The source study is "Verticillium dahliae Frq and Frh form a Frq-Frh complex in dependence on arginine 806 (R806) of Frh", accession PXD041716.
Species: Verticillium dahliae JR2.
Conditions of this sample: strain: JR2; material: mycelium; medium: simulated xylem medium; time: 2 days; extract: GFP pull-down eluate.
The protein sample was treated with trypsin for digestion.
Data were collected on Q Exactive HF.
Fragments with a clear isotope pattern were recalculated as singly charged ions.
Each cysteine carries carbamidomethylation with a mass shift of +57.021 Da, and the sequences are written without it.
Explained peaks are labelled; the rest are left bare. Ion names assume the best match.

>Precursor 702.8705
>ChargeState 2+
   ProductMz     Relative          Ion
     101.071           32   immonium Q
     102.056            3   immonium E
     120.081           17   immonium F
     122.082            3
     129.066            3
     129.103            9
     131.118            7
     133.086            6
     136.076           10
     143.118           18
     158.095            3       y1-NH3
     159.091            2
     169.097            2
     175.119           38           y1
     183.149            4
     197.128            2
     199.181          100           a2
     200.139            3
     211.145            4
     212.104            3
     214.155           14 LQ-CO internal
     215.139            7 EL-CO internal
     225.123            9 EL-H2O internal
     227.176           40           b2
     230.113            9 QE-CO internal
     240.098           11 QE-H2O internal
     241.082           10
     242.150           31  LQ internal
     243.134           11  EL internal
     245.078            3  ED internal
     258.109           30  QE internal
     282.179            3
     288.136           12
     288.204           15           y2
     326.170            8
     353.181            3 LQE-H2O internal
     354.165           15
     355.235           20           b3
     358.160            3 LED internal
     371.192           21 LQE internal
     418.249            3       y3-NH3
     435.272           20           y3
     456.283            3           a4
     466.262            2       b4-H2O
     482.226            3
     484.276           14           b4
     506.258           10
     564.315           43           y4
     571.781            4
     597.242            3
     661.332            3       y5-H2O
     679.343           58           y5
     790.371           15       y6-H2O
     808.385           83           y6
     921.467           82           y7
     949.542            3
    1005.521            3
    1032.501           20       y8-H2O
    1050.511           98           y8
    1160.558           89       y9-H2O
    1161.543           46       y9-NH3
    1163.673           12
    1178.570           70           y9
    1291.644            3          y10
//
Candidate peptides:
  LLQELEDEFLR, 0.99
Theoretical neutral mass: 1403.7296 Da; Mass error: -2.3 ppm; Explained intensity: 87%; Backbone bonds with an ion: 10 of 10; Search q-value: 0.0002; Order not fixed by the main ion series: none